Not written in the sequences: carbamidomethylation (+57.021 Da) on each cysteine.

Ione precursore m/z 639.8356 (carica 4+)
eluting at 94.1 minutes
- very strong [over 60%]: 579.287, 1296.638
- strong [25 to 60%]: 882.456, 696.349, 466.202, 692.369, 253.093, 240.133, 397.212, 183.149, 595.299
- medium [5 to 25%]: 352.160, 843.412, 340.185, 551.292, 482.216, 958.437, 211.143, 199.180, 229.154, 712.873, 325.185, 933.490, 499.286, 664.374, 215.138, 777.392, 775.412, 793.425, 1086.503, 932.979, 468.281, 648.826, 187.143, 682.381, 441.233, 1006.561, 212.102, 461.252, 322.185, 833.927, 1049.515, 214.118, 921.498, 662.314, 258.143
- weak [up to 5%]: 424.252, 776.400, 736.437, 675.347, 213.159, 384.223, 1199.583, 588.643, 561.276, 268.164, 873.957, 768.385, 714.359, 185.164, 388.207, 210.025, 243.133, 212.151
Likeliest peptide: DHVNLITPLEKPLQN[+0.9840]FTLCFR
Probability: 95%
Mods: deamidation on N15; Calculated monoisotopic mass: 2555.3206 Da; Cleavages seen: 18 of 20; From protein: Serum amyloid P-component (APCS, P02743); Precursor neutral mass: 2555.313 Da; Order taken from the database: D1-H2, F20-R21
Identified fragments: 579.287 -> b(5)+ | 1296.638 -> y(10)+ | 882.456 -> y(14)++ | 696.349 -> y(5)+ | 466.202 -> b(4)+ | 692.369 -> b(6)+ | 253.093 -> b(2)+ | 240.133 -> internal-EK-H2O | 397.212 -> b(7)++ | 183.149 -> internal-PL-CO | 595.299 -> y(4)+ | 352.160 -> b(3)+ | 843.412 -> y(6)+ | 340.185 -> internal-PLE | 551.292 -> a(5)+ | 482.216 -> y(3)+ | 958.437 -> y(7)+ | 211.143 -> internal-PL | 712.873 -> y(11)++ | 664.374 -> a(6)+ | 215.138 -> internal-IT | 777.392 -> y(12)++ | 775.412 -> b(7)-H2O+ | 793.425 -> b(7)+ | 1086.503 -> y(8)+ | 932.979 -> y(15)++ | 468.281 -> internal-PLEK | 648.826 -> y(10)++ | 187.143 -> internal-IT-CO | 441.233 -> internal-TPLE | 322.185 -> y(2)+ | 833.927 -> y(13)++ | 214.118 -> internal-VN | 258.143 -> internal-EK | 776.400 -> b(7)-NH3+ | 675.347 -> b(6)-NH3+ | 1199.583 -> y(9)+ | 588.643 -> y(14)+++ | 561.276 -> b(5)-H2O+ | 873.957 -> y(14)-NH3++ | 768.385 -> y(12)-H2O++ | 388.207 -> b(7)-H2O++ | 243.133 -> internal-LE

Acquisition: Sampled organism(s): Homo sapiens. Recorded for this sample: material: lung tissue; clinical group: lung adenocarcinoma tumor; method: nanoLC-MS/MS, Q Exactive Plus, data-dependent, label-free. The data were collected using HCD fragmentation.